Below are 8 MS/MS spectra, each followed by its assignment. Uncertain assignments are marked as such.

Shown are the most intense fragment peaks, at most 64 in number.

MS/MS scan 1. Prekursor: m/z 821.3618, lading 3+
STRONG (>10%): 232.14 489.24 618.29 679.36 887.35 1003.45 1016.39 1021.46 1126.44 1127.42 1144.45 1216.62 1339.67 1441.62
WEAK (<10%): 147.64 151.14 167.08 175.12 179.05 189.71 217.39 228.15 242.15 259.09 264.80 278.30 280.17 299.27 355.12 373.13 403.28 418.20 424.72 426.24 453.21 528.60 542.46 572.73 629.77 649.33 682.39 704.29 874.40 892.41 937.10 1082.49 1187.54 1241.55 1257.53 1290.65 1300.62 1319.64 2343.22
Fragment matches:
- y1, 175.12
- y2, 232.14
- y4, 418.20
- y5, 489.24
- y6, 618.29
- y9, 887.35
- y10, 1016.39
- y11, 1144.45
- y11++, 572.73
- y12, 1257.53
- y14, 1441.62
- b2, 259.09
- b3, 373.13
- b8, 892.41
- b9, 1021.46
- y11-H2O, 1126.44
- y11-NH3, 1127.42
- b3-H2O, 355.12
- b8-H2O, 874.40
- b9-H2O, 1003.45
- b11-H2O, 1187.54
- b12-H2O, 1300.62
- int IQ, 242.15
- int HSVE, 453.21
- int PVHSVE, 649.33
Candidate peptides:
1. EENPVHSVEPSIQEN[Ammonia-loss]GDEAGEGR 0.70

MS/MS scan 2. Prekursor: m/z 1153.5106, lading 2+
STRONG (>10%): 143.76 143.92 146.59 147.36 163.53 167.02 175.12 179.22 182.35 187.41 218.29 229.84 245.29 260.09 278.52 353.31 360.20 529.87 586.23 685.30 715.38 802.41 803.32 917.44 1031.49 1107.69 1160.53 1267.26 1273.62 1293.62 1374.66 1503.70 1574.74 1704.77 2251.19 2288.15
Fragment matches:
- y1, 175.12
- y3, 360.20
- y8, 715.38
- y9, 802.41
- y10, 917.44
- y11, 1031.49
- y12, 1160.53
- y13, 1273.62
- y14, 1374.66
- y15, 1503.70
- y16, 1574.74
- b8, 803.32
Candidate peptides:
1. ESNSNAEAETLENDSGAGGLGQR 0.99
Mods: none; Molecular formula: C89H144N30O42; Share of listed intensity explained: 56%; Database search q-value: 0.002; Peptide ends: one end was not made by the enzyme

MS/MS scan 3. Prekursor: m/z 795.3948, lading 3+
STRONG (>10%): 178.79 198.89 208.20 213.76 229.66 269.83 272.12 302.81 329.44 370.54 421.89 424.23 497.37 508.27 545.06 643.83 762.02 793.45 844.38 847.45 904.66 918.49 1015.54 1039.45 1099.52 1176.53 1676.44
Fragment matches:
- y9, 847.45
- y9++, 424.23
- y10, 918.49
- y11, 1015.54
- y11++, 508.27
- y14++, 643.83
- int PSS, 272.12
Candidate peptides:
1. SAAKPNNSEQAPSSPAPGTSLSASK 0.60

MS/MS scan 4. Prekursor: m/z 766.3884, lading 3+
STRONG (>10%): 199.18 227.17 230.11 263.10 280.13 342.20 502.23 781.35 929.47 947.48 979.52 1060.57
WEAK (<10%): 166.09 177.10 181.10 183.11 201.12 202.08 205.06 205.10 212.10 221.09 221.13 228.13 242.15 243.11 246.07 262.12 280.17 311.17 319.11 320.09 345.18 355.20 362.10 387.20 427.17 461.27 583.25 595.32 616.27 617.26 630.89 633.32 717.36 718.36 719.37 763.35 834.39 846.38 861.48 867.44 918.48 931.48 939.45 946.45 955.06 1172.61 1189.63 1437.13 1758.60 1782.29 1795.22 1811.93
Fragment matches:
- y1, 166.09
- y2, 280.13
- y3, 427.17
- y5, 583.25
- y7, 781.35
- b2, 227.17
- b3, 342.20
- b6, 633.32
- b9, 947.48
- b10, 1060.57
- y2-H2O, 262.12
- y2-NH3, 263.10
- y7-CH4SO, 717.36
- y7-H2O, 763.35
- b9-H2O, 929.47
- a2, 199.18
- int FG-CO, 177.10
- int SL-H2O, 183.11
- int SL, 201.12
- int SN, 202.08
- int GM[Oxidation], 205.06
- int FG, 205.10
- int TQ-H2O, 212.10
- int NL, 228.13
- int TQ, 230.11
- int LQ, 242.15
- int GM[Oxidation]N, 319.11
- int GSLS, 345.18
- int PTVG, 355.20
- int PTVGM[Oxidation], 502.23
- int PTVGM[Oxidation]N, 616.27
Candidate peptides:
1. LLDFGSLSNLQVTQPTVGM[Oxidation]NF 0.99
Mods: oxidation on M19; Molecular formula: C102H161N25O33S; Share of listed intensity explained: 74%; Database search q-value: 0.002; Peptide ends: one end was not made by the enzyme

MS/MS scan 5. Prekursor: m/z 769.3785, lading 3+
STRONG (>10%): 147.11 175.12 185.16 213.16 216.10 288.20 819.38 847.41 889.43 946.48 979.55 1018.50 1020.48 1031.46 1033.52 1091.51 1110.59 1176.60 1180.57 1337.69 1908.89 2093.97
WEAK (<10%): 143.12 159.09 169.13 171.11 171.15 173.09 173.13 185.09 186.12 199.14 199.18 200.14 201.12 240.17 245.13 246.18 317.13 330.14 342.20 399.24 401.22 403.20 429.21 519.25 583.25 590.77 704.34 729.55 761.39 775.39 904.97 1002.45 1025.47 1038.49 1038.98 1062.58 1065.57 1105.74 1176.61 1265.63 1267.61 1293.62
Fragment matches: nothing assigned
Candidate peptides: none found

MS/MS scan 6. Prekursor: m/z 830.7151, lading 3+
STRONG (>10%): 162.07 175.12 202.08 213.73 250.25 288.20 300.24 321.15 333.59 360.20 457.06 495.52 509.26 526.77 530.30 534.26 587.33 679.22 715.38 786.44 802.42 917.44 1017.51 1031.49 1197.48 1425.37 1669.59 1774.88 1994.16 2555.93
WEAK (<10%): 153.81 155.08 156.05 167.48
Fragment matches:
- y1, 175.12
- y3, 360.20
- y5, 530.30
- y6, 587.33
- y8, 715.38
- y9, 802.42
- y10, 917.44
- y11, 1031.49
- int SN, 202.08
Candidate peptides:
1. ALESNSNAEAETLENDSGAGGLGQR 0.90
Mods: none; Molecular formula: C98H160N32O44; Share of listed intensity explained: 42%; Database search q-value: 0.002; Peptide ends: one end was not made by the enzyme

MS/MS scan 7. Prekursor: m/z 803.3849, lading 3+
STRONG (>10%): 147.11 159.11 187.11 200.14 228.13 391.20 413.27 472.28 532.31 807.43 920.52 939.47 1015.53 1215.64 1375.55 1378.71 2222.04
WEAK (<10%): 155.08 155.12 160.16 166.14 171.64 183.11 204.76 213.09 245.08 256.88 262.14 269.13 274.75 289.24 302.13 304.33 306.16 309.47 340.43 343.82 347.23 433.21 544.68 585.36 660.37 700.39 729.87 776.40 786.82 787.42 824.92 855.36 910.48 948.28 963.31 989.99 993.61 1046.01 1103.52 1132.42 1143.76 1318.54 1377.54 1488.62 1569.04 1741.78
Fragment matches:
- y1, 147.11
- y3, 347.23
- y5, 532.31
- y6, 660.37
- y7, 807.43
- y8, 920.52
- y20, 2222.04
- b2, 187.11
- b3, 302.13
- b13, 1375.55
- b14, 1488.62
- a2, 159.11
- int FDGI, 433.21
Candidate peptides:
1. SVDETTQAMAFDGIIFQGQSLK plus a sodium ion in place of a proton (+21.982 Da), site not determined 0.40

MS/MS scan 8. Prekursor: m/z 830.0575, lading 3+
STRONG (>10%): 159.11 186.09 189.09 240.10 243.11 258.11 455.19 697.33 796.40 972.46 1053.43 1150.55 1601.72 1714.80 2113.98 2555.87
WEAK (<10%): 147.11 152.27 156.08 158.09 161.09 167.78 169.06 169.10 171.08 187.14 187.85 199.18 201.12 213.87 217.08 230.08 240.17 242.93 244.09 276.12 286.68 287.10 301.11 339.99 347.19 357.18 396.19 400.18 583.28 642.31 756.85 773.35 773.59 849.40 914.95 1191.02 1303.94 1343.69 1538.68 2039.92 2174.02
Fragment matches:
- y1, 156.08
- y2, 243.11
- y4, 455.19
- y5, 583.28
- y6, 697.33
- y7, 796.40
- y15, 1601.72
- y16, 1714.80
- y20, 2113.98
- y22++, 1150.55
- b2, 189.09
- b3, 276.12
- y16-NH3++, 849.40
- y19-NH3, 2039.92
- b2-H2O, 171.08
- b3-H2O, 258.11
- b4-H2O, 357.18
- a2, 161.09
- int SE, 217.08
- int ND, 230.08
- int GND, 287.10
- int EGN, 301.11
- int GNDI, 400.18
Candidate peptides:
1. TSSVGNDILGFDSEGNVVNKPDSH 0.90
Mods: none; Molecular formula: C104H162N30O41; Share of listed intensity explained: 69%; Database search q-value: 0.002; Peptide ends: one end was not made by the enzyme

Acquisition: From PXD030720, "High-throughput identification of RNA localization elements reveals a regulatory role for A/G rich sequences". Sample source (organism): Mus musculus. The protease used was trypsin. Instrument of acquisition: Q Exactive HF. Peaks come from MaxQuant's processed lists, in which most multiply charged fragments are given as 1+.